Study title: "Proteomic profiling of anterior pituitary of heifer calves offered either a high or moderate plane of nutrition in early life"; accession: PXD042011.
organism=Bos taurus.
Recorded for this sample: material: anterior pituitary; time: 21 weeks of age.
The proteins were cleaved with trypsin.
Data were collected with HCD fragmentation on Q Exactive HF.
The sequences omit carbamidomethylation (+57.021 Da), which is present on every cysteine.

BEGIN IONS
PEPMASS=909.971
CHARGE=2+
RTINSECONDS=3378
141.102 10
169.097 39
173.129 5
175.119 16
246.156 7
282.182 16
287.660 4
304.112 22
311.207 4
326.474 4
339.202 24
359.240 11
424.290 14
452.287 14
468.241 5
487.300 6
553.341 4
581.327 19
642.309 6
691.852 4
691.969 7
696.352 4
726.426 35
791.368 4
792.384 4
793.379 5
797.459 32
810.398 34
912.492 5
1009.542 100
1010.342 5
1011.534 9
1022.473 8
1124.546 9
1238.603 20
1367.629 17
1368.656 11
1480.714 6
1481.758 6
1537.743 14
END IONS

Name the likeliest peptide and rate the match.
PALGLENDPDAPAAQLAR, 99%

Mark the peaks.
mz,ion
175.119,y1
246.156,y2
359.240,y3
487.300,y4
726.426,y7
797.459,y8
912.492,y9
1009.542,y10
1238.603,y12
1537.743,y15
169.097,b2
282.182,b3
339.202,b4
452.287,b5
581.327,b6
810.398,b8
1022.473,b10
792.384,b8-H2O
793.379,b8-NH3
141.102,a2
311.207,a4
424.290,a5

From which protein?
Proprotein convertase subtilisin/kexin type 1 inhibitor (PCSK1N, F6Q794), residues 165 to 182.

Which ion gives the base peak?
The peak at m/z 1009.542 is y10: the last 10 residues (PDAPAAQLAR), charge 1+.

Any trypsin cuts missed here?
No.

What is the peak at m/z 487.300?
Ion: y4. m/z: 487.300. Corresponds to the last 4 residues (QLAR), charge 1+.